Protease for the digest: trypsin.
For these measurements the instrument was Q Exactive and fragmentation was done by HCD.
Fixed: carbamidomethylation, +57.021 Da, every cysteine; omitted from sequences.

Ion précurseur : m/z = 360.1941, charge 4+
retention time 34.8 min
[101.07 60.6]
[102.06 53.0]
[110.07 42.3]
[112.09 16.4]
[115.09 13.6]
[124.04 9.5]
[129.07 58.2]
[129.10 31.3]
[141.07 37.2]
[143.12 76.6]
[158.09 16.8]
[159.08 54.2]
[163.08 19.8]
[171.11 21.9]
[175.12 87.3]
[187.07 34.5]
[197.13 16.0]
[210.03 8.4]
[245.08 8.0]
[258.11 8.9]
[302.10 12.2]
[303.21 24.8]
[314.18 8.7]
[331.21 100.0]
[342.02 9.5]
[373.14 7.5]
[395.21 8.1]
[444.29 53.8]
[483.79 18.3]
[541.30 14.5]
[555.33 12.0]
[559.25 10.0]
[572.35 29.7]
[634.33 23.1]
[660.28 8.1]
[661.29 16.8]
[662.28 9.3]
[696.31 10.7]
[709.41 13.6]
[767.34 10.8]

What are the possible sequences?
VAGEDTRHQIGVR
P(correct): 0.99
Alternatives: none found

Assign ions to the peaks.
{"175.12": "y1", "331.21": "y3", "444.29": "y4", "572.35": "y5", "709.41": "y6", "483.79": "y8^2", "541.30": "y9^2", "634.33": "y11^2", "171.11": "b2", "158.09": "y1-NH3", "314.18": "y3-NH3", "555.33": "y5-NH3", "143.12": "a2", "129.07": "AG internal", "159.08": "GE-CO internal", "187.07": "GE internal", "245.08": "ED internal", "258.11": "AGE internal", "302.10": "GED internal", "373.14": "AGED internal", "395.21": "TRH internal", "101.07": "imm. Q", "102.06": "imm. E", "110.07": "imm. H", "112.09": "imm. R-NH3"}

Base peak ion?
The peak at m/z 331.21 comes from y3, that is, the last 3 residues (GVR), charge 1+.